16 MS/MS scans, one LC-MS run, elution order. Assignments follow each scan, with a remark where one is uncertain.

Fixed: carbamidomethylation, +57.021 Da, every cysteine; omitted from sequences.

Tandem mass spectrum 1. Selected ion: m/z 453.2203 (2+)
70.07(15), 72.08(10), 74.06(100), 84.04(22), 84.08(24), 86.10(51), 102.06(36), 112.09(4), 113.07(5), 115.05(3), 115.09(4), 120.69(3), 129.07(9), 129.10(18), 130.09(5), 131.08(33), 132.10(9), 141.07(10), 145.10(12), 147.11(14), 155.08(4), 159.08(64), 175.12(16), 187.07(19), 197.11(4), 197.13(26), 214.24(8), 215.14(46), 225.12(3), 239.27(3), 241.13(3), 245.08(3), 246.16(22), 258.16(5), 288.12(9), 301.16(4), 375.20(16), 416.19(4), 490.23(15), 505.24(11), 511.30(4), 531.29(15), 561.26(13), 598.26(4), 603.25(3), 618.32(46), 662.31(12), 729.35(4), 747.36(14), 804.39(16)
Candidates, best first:
1. TGESGRDAI: 85%
2. something else: 15%
Bonds covered: 5 of 8; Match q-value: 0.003; Observed mass: 904.426 Da
Assigned peaks: 74.06 = a1+; 84.04 = E-H2O immonium; 86.10 = L/I immonium; 102.06 = E immonium; 112.09 = R-NH3 immonium; 131.08 = a2+; 132.10 = y1+; 141.07 = b2-H2O+; 159.08 = b2+; 187.07 = internal GE; 288.12 = b3+; 301.16 = internal SGR; 416.19 = internal SGRD; 531.29 = y5+; 618.32 = y6+; 729.35 = y7-H2O+; 747.36 = y7+; 804.39 = y8+

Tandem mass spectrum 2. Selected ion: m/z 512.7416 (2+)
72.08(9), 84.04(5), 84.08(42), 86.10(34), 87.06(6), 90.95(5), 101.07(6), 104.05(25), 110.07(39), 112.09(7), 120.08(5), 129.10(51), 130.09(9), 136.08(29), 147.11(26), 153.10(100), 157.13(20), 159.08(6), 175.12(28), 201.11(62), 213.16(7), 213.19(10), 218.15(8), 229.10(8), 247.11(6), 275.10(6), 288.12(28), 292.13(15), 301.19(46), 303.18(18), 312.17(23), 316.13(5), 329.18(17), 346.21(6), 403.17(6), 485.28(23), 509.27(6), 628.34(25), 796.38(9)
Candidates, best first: no reliable match
Observed mass: 1023.469 Da

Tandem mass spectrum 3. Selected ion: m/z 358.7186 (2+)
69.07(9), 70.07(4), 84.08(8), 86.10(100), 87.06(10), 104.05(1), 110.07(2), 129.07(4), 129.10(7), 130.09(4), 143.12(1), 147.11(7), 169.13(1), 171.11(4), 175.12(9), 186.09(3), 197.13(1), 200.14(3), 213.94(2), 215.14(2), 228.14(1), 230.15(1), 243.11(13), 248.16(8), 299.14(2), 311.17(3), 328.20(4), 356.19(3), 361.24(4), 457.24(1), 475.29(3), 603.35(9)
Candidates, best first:
1. GANITIK: 60%
2. AANVITK: 5%
3. something else: 35%
Observed mass: 715.423 Da
Assigned peaks (first sequence): 84.08 = K-NH3 immonium; 86.10 = L/I immonium; 87.06 = N immonium; 129.07 = b2+; 129.10 = y1-H2O+; 130.09 = y1-NH3+; 147.11 = y1+; 186.09 = internal AN; 197.13 = internal IT-H2O; 200.14 = internal NI-CO; 215.14 = internal IT; 228.14 = internal NI; 243.11 = b3+; 328.20 = a4+; 356.19 = b4+; 361.24 = y3+; 457.24 = b5+

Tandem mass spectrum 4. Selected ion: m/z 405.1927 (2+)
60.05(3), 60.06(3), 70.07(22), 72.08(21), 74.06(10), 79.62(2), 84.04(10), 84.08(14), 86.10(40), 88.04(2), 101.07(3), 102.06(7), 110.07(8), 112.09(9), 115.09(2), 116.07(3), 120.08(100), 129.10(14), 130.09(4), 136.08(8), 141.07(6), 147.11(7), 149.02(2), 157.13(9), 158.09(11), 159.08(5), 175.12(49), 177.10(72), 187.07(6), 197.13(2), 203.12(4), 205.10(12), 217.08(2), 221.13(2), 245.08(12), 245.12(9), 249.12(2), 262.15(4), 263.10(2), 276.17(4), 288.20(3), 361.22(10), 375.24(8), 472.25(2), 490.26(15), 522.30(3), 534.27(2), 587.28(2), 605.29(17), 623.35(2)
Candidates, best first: no confident match
Observed mass: 808.371 Da

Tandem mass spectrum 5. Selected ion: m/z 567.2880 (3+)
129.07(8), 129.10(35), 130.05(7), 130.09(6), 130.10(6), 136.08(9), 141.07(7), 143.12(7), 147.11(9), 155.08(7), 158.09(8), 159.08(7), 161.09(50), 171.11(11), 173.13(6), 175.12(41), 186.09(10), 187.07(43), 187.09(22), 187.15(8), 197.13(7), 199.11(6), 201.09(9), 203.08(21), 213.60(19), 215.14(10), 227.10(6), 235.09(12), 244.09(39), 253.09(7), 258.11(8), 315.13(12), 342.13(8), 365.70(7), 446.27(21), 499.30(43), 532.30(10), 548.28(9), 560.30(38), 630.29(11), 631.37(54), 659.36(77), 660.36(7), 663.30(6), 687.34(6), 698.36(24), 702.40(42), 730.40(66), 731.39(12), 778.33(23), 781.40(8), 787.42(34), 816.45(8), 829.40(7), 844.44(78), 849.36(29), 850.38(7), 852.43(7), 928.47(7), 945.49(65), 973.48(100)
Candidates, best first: unidentified
Observed mass: 1698.842 Da

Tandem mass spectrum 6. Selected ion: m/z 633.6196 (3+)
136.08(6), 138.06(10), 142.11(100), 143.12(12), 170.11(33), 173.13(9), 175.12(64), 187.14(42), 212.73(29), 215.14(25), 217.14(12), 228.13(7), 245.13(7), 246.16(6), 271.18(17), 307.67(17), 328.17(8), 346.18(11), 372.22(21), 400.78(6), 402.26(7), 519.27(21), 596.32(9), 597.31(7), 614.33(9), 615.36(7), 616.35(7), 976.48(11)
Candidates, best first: unidentified
Observed mass: 1897.837 Da

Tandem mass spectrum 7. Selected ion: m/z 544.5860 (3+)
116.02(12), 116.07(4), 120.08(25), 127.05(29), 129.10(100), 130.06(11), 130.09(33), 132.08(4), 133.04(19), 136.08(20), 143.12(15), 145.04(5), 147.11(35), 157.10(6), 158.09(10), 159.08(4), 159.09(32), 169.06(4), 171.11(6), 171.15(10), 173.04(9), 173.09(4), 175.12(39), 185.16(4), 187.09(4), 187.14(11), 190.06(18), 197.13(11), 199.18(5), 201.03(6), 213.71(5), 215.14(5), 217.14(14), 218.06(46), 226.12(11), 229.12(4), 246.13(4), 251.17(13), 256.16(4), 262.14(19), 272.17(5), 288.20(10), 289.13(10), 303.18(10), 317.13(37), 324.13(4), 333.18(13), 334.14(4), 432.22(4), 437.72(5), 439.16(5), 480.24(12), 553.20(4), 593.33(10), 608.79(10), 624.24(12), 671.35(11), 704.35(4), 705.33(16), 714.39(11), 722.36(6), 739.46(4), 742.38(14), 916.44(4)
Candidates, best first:
1. CGVVANDGHEIFADK: 99%
Bonds covered: 10 of 14; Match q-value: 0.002; Observed mass: 1630.736 Da
Assigned peaks: 120.08 = F immonium; 129.10 = y1-H2O+; 130.09 = y1-NH3+; 133.04 = a1+; 147.11 = y1+; 190.06 = a2+; 218.06 = b2+; 256.16 = internal GVV; 262.14 = y2+; 289.13 = a3+; 317.13 = b3+; 324.13 = internal GHE; 333.18 = y3+; 334.14 = internal FAD; 439.16 = internal DGHE; 480.24 = y4+; 593.33 = y5+; 608.79 = y11++; 704.35 = y6-H2O+; 705.33 = y6-NH3+; 722.36 = y6+; 916.44 = y8+

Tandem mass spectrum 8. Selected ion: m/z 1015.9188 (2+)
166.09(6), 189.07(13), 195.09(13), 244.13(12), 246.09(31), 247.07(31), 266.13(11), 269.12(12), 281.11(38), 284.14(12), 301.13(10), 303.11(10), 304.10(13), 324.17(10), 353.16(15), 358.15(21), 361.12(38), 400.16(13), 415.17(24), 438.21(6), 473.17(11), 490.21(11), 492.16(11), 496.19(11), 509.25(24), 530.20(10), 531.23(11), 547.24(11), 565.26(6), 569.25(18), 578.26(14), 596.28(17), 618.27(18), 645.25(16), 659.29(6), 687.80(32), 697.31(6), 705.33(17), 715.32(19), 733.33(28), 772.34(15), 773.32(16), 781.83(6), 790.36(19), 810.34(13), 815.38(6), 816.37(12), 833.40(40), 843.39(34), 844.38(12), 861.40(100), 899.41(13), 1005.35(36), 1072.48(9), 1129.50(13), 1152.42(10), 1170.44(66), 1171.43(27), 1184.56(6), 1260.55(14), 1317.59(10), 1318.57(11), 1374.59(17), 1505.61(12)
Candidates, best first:
1. KDAGHSHGAPGGGMGGMGGMDF: 99%
Bonds covered: 16 of 21; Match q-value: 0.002; Observed mass: 2029.823 Da
Assigned peaks: 166.09 = y1+; 189.07 = internal GM; 195.09 = internal GH; 244.13 = b2+; 246.09 = internal GGM; 247.07 = internal MD; 266.13 = internal AGH; 269.12 = internal PGGG; 281.11 = y2+; 303.11 = internal GGGM; 304.10 = internal GMD; 353.16 = internal AGHS; 361.12 = internal GGMD; 400.16 = internal PGGGM; 509.25 = b5+; 565.26 = b13++; 578.26 = b6-H2O+; 596.28 = b6+; 659.29 = b15++; 687.80 = b16++; 715.32 = b7-H2O+; 733.33 = b7+; 772.34 = b8-H2O+; 773.32 = b8-NH3+; 781.83 = b18++; 790.36 = b8+; 810.34 = b19++; 833.40 = a9+; 843.39 = b9-H2O+; 844.38 = b9-NH3+; 861.40 = b9+; 1072.48 = b12+; 1129.50 = b13+; 1152.42 = y13-H2O+; 1170.44 = y13+; 1260.55 = b14+; 1317.59 = b15+; 1374.59 = b16+; 1505.61 = b17+

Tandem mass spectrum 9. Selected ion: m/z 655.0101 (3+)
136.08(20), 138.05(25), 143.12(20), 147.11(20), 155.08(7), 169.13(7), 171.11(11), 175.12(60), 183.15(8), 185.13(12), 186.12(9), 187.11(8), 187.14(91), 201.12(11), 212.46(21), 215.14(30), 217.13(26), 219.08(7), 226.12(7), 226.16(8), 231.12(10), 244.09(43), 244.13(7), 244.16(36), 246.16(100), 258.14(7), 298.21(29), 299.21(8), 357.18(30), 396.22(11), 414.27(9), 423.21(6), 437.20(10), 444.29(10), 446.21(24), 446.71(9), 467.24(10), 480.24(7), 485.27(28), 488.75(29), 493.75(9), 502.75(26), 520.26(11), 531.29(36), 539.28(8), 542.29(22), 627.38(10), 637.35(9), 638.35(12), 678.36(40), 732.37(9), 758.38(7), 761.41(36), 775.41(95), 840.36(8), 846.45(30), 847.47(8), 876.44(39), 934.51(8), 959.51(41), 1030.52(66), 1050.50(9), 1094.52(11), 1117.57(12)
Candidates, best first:
1. AGGSKHHSELLAPFGLDAR: 90%
Bonds covered: 8 of 18; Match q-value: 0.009; Observed mass: 1962.008 Da
Assigned peaks: 175.12 = y1+; 246.16 = y2+; 298.21 = internal LLA; 357.18 = internal GLDA; 437.20 = b9-H2O++; 446.21 = b9++; 493.75 = b10-H2O++; 502.75 = b10++; 520.26 = b6-H2O+; 531.29 = y5+; 678.36 = y6+; 758.38 = y7-NH3+; 775.41 = y7+; 846.45 = y8+; 1117.57 = b11+

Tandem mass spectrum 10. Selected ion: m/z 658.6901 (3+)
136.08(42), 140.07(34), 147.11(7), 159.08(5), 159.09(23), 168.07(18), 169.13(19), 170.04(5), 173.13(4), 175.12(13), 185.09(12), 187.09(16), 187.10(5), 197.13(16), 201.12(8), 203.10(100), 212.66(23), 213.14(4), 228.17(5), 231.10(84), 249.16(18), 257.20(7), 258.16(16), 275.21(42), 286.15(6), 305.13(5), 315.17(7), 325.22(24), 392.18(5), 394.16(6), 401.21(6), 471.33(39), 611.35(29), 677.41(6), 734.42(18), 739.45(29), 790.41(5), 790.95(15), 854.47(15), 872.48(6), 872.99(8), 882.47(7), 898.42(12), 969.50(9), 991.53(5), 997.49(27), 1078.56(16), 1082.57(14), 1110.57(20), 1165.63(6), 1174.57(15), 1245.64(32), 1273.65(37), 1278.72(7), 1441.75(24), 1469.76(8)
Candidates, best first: no peptide assigned
Observed mass: 1973.048 Da

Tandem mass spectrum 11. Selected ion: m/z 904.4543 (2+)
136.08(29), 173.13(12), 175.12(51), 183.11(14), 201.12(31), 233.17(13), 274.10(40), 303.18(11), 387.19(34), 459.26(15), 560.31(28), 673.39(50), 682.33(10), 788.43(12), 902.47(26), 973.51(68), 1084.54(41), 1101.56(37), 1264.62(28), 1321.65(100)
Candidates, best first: unassigned
Observed mass: 1806.894 Da

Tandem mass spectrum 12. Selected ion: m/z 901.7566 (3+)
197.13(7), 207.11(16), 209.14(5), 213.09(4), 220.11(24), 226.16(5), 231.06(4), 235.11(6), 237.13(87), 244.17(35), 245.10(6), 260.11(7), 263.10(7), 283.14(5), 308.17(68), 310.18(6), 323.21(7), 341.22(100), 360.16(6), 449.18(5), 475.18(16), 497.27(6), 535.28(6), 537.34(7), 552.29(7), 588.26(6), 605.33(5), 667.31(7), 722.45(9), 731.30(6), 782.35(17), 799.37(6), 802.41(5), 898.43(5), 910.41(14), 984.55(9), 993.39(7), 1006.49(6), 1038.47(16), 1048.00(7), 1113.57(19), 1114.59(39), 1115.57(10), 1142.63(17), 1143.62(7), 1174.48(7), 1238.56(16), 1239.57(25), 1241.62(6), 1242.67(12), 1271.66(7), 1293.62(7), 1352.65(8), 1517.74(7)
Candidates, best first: no reliable match
Observed mass: 2702.248 Da

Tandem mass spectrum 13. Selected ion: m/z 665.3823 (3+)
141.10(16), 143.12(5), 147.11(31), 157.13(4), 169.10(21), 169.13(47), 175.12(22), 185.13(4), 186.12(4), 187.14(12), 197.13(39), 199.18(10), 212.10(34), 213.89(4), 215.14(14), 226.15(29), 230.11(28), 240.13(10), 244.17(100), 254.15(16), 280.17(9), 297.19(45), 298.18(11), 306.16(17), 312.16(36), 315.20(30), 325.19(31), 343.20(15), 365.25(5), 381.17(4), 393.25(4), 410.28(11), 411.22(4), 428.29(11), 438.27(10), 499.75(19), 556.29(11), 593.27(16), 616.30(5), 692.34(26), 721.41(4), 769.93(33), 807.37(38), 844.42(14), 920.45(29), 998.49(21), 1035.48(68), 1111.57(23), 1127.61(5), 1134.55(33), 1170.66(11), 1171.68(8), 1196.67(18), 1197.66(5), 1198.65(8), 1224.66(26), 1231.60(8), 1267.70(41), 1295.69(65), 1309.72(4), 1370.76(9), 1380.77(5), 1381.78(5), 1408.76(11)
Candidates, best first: unassigned
Observed mass: 1993.125 Da
A peptide near this m/z would explain some peaks: VPVDIDVASEMR, 2+, precursor 665.84. Ions: 175.12 = y1+; 197.13 = b2+; 306.16 = y2+; 593.27 = y5+; 692.34 = y6+; 807.37 = y7+; 920.45 = y8+; 1035.48 = y9+; 1134.55 = y10+; 1231.60 = y11+

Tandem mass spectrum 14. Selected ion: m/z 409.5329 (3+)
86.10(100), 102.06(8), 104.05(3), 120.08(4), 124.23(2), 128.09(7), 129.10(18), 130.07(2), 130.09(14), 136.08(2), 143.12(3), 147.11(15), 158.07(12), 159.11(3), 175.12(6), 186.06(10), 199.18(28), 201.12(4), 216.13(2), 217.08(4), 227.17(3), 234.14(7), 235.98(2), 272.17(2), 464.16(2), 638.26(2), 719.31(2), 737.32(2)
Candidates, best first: unassigned
Observed mass: 1225.577 Da

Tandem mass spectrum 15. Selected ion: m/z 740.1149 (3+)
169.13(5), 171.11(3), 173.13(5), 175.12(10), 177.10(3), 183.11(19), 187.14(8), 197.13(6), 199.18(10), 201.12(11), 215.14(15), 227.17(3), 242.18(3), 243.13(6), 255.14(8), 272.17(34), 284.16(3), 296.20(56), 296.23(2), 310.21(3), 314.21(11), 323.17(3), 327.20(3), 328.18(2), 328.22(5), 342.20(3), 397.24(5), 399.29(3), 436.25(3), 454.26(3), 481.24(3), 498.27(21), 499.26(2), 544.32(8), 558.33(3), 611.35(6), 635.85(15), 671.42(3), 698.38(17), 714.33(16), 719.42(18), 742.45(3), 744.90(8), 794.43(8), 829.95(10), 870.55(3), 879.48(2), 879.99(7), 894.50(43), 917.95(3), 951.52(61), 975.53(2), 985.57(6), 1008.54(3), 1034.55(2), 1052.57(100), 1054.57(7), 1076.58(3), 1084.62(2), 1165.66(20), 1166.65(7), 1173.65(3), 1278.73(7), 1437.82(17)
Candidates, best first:
1. IKIEVVVPGAQVDKALAAIQR: 90%
Bonds covered: 7 of 20; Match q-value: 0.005; Observed mass: 2217.323 Da
Assigned peaks: 169.13 = b3-H2O++; 175.12 = y1+; 242.18 = b2+; 558.33 = y5+; 671.42 = y6+; 719.42 = y14++; 742.45 = y7+; 870.55 = y8+; 1437.82 = y14+

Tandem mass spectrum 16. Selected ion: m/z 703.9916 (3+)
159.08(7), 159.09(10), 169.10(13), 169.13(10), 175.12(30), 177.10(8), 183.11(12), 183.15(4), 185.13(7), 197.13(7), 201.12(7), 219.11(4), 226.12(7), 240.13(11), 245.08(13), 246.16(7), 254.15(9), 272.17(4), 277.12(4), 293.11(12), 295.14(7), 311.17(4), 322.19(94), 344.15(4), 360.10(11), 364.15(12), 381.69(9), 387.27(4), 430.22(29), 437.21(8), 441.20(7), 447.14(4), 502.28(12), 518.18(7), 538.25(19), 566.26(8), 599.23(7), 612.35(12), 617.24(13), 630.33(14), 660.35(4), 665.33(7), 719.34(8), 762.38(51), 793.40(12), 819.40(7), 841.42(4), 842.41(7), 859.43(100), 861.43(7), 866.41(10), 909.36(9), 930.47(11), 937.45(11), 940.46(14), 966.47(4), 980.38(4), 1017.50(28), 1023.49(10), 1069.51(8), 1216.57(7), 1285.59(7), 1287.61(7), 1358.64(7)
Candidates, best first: none found
Observed mass: 2108.953 Da

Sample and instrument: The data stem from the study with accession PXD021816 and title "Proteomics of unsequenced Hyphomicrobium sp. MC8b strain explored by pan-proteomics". Material from Hyphomicrobium sp. MC8b was analysed. The sample: strain: MC8b; material: cells; medium: mineral minimal medium; time: exponential phase; genome: PRJEB40967. Proteins were subjected to digestion with trypsin. Instrument for these spectra: Q Exactive HF.